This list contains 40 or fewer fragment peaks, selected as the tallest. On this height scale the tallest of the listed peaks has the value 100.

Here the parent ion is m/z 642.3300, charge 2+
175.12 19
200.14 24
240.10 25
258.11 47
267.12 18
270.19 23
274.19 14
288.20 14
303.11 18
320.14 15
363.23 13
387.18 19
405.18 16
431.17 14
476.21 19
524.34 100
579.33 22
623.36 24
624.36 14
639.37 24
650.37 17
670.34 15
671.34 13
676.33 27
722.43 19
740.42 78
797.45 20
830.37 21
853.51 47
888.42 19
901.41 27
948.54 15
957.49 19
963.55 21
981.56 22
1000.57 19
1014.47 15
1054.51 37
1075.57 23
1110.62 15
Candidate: (+42.01)-MEQITDHLVR 99%
Mods: acetylation on the N-terminus; Molecular formula: C54H90N16O18S; Calculated monoisotopic mass: 1282.6340 Da; Cleavages seen: 9 of 9; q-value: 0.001; From protein: Sulfotransferase (LOC115575714, A0A671Z0T4); Protein positions: 1-10; Protein's organism: Sparus aurata; Observed mass: 1282.645 Da
Marked peaks:
y1	175.12
y2	274.19
b2	303.11
y5^2	320.14
y3	387.18
b3	431.17
y4	524.34
y5	639.37
y6-H2O	722.43
y6	740.42
y7	853.51
y8-H2O	963.55
y8	981.56
y9	1110.62

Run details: Biological source: Sparus aurata. Recorded for this sample: material: liver (pool of three fish); time: t0 (start, 18 °C); medium: experimental feed formulation; setting: recirculating aquaculture system tanks; extract: urea/thiourea/CHAPS protein extract, filter-aided tryptic digest. Enzyme: trypsin. Instrument = Q-Tof Ultima. MS2 resolution: low (0.5 m/z tolerance).